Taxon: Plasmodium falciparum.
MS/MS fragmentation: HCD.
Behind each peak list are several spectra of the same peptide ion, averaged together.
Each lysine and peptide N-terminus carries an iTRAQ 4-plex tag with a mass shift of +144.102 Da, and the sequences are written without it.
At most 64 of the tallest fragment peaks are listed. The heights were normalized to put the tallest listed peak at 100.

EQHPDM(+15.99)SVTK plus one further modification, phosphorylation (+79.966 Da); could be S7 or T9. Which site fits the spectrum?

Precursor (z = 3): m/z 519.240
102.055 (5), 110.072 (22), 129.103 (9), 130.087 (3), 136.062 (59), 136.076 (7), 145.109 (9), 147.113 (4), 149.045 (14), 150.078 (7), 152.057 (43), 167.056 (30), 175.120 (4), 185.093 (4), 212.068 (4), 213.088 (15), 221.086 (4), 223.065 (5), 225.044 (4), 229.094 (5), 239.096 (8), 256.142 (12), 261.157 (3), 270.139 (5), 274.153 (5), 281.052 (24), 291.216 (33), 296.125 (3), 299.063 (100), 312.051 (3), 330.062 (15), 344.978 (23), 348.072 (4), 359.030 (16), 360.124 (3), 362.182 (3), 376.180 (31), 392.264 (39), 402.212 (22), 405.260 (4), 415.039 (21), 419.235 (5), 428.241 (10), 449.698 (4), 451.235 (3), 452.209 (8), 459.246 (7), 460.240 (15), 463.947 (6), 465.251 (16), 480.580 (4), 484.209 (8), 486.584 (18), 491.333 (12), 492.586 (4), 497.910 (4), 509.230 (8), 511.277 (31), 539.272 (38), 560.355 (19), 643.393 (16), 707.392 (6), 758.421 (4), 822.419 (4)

The position is S7, as in EQHPDM(+15.99)S(+79.97)VTK. Ion evidence (y2 at 392.264 and y3 at 491.333) fits S7, not T9.

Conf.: 0.99
Identified fragments: 291.216 = y1 | 392.264 = y2 | 491.333 = y3 | 509.230 = y7²⁺ | 274.153 = b1 | 402.212 = b2 | 539.272 = b3 | 270.139 = b3²⁺ | 376.180 = b5²⁺ | 449.698 = b6²⁺ | 560.355 = y4-H3PO4 | 707.392 = y5-H3PO4 | 822.419 = y6-H3PO4 | 460.240 = y7-H3PO4²⁺ | 484.209 = b7-H3PO4²⁺ | 511.277 = a3 | 486.584 = precursor-H3PO4³⁺ | 497.910 = precursor-CH4SO³⁺ | 360.124 = internal PDM(+15.99) | 102.055 = imm(E) | 110.072 = imm(H) | 145.109 = tag ion